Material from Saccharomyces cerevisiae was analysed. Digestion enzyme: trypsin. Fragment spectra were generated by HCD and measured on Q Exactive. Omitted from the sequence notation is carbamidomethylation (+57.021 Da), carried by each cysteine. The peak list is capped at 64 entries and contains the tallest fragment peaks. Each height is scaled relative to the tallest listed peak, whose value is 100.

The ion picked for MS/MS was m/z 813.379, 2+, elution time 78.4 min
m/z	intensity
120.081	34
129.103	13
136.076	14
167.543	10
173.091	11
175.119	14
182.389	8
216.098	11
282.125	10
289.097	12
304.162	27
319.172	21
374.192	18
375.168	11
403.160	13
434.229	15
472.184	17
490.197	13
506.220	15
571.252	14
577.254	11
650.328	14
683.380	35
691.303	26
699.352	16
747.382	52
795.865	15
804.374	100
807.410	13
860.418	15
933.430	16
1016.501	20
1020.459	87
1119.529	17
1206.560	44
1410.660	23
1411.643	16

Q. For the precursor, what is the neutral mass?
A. By the relation M = (m/z − 1.00728) × 2, M is 1624.743 Da.

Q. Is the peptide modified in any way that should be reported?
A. No, there is none to report.

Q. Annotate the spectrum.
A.
* 120.08 = imm F
* 175.12 = y1
* 216.10 = b2
* 304.16 = y2
* 403.16 = b4-NH3
* 490.20 = b5-NH3
* 506.22 = y4
* 577.25 = y5
* 691.30 = y6
* 933.43 = y8
* 1020.46 = y9
* 1119.53 = y10
* 1206.56 = y11
* 1410.66 = y13

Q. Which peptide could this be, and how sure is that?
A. QSGFSVSEINASDER, 99%

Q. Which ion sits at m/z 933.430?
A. The ion at m/z 933.430 is y8, corresponding to the last 8 residues (EINASDER), charge 1+.

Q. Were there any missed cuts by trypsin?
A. None.